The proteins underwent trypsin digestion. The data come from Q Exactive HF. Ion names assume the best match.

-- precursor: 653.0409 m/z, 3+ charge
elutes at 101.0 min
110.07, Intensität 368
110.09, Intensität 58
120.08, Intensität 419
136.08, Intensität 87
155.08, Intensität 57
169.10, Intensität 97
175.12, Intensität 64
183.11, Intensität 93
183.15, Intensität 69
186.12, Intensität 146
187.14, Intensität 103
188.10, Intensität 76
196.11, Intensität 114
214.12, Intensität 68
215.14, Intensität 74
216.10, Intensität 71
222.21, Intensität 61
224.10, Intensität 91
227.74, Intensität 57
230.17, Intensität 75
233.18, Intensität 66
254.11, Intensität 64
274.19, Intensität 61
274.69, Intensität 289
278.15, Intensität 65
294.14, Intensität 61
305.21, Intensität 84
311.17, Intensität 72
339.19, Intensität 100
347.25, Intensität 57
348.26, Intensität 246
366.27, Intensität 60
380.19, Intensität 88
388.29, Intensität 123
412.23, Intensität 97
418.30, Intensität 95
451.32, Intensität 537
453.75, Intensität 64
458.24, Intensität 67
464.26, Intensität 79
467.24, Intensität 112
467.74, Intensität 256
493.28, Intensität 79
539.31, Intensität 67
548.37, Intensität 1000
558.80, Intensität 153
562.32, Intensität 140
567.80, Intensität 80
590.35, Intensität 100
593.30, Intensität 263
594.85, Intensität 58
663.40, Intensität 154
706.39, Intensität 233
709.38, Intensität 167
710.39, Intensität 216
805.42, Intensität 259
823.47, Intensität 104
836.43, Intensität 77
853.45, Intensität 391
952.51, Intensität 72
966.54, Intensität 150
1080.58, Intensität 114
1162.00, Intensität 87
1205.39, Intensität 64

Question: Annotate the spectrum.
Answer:
  110.07 imm. H
  120.08 imm. F
  186.12 a2
  187.14 internal TL-CO
  188.10 internal NT-CO
  196.11 b2-H2O
  214.12 b2
  215.14 internal TL
  216.10 internal NT
  274.69 y2 2+
  305.21 whole tag
  380.19 internal IHE
  451.32 y1
  464.26 b4
  493.28 internal IHEL
  548.37 y2
  593.30 b5
  663.40 y3
  706.39 b6
  836.43 b7-NH3
  853.45 b7
  966.54 b8
  1080.58 b9

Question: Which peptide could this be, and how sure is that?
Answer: NVIHELFLNTLDPK[TMTpro] [0.99]

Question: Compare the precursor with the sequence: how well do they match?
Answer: By calculation the m/z is 653.0408, which means an error of +0.2 ppm.

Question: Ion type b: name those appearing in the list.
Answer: b2, b4, b5, b6, b7, b8 and b9.

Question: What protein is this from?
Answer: Acyl-CoA thioesterase 9 (Acot9, F7ETS0), residues 265 to 278.